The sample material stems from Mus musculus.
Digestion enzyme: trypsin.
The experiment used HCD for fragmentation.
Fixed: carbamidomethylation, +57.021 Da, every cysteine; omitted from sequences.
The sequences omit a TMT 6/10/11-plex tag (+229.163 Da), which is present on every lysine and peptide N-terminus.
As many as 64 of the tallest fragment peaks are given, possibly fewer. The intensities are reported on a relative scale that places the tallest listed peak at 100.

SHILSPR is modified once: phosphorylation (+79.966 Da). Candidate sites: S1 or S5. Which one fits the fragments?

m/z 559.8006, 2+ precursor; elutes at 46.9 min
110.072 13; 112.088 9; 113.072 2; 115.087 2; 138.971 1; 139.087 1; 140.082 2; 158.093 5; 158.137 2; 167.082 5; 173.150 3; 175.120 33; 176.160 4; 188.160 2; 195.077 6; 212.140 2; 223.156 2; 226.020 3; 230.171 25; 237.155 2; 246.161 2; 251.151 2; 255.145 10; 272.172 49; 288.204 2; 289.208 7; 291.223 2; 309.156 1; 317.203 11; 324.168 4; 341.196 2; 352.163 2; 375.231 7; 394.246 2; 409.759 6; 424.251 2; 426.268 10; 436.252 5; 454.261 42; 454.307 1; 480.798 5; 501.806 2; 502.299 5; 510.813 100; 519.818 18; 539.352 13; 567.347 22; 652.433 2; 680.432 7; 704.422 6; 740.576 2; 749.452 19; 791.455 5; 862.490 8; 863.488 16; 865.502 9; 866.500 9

Localized to S5: SHILS(+79.97)PR. The ion evidence from b1 at 317.203, b2 at 454.261 and b3 at 567.347 matches a modified S5 and not a modification on S1.

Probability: 95%
Peaks accounted for:
175.120: y1
272.172: y2
317.203: b1
454.261: b2
567.347: b3
680.432: b4
158.093: y1-NH3
255.145: y2-NH3
341.196: y3-H3PO4
324.168: y5-H2O(2+)
704.422: y6-H3PO4
436.252: b2-H2O
749.452: b5-H3PO4
375.231: b5-H3PO4(2+)
289.208: a1
426.268: a2
539.352: a3
652.433: a4
510.813: precursor-H3PO4(2+)
223.156: internal-HI-CO
251.151: internal-HI
110.072: imm H
112.088: imm R-NH3
230.171: whole tag